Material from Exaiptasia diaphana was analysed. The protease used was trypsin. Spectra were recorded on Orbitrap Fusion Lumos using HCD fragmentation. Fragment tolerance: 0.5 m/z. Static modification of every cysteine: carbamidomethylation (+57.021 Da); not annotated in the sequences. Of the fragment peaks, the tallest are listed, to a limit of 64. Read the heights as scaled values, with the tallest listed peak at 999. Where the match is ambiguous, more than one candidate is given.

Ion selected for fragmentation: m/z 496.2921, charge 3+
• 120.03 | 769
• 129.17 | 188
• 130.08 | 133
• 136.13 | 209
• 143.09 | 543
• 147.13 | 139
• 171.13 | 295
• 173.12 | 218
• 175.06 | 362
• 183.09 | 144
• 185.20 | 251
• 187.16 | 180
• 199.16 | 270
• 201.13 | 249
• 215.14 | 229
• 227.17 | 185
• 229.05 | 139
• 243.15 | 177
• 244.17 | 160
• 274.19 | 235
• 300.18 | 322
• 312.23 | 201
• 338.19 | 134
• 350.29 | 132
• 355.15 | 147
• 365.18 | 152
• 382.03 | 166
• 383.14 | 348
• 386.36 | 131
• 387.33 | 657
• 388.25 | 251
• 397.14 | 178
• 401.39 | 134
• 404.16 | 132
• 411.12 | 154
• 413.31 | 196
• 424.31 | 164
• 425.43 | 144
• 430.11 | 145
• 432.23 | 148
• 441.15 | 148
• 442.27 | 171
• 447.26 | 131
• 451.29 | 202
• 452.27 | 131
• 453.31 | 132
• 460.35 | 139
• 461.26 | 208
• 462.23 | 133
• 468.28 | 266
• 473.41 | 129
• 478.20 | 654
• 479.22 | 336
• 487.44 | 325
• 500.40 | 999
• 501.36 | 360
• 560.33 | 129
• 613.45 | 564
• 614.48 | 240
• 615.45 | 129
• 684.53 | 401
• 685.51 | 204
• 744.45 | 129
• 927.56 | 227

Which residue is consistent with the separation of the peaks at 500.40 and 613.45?
Peak-to-peak difference 113.05; matches leucine or isoleucine (L/I), residue mass 113.08.

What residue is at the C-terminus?
Arginine (R).

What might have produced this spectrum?
AVELFDQALLLVR [secure]

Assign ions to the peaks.
y4 = 500.40, imm. F = 120.03, y3 = 387.33, y5 = 613.45, a2 = 143.09, y6 = 684.53, y1 = 175.06, y4 isotope = 501.36, b3 = 300.18, b2 = 171.13, y5 isotope = 614.48, y2 = 274.19, y8 = 927.56, y6 isotope = 685.51, b4 = 413.31, b6++ = 338.19, b5 = 560.33